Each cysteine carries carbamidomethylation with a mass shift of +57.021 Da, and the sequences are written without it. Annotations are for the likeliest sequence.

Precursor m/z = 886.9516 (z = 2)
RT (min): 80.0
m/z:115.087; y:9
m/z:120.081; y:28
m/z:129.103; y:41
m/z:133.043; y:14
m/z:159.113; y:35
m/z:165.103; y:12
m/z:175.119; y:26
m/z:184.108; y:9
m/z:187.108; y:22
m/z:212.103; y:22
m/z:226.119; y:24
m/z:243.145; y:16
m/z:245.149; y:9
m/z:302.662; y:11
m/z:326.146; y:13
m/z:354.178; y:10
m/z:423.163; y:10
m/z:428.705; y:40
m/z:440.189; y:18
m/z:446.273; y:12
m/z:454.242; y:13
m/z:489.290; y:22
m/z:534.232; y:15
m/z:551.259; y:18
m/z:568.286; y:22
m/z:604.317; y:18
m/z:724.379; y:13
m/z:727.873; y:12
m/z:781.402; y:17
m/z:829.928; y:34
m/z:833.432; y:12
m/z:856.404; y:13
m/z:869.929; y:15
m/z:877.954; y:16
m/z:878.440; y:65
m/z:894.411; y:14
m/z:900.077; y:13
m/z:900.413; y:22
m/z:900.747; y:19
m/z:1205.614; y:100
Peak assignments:
* 175.119 = y1
* 446.273 = y4
* 833.432 = y8
* 1205.614 = y11
* 724.379 = y13 2+
* 781.402 = y14 2+
* 829.928 = y15 2+
* 212.103 = b2
* 326.146 = b3
* 440.189 = b4
* 568.286 = b5
* 423.163 = b4-NH3
* 551.259 = b5-NH3
* 184.108 = a2
* 878.440 = p-NH3 2+
* 243.145 = internal NK
* 454.242 = internal PNNK
* 120.081 = imm F
* 133.043 = imm C(cam)
Possible identities:
1. NPNNKPFQCAGVALSR - 99%
Formula: C75H121N25O23S
Error: +5.6 ppm
Specificity: one end was not made by the enzyme
Order not shown by the fragments: P6-Q8, C9-V12, A13-S15

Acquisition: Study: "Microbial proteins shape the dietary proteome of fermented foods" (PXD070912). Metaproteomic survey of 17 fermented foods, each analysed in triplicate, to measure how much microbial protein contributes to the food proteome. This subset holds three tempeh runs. Sample conditions: material: tempeh; extract: SDS lysate, S-Trap tryptic peptides. For digestion, trypsin was used. MS/MS on Orbitrap Exploris 480, fragmentation by HCD.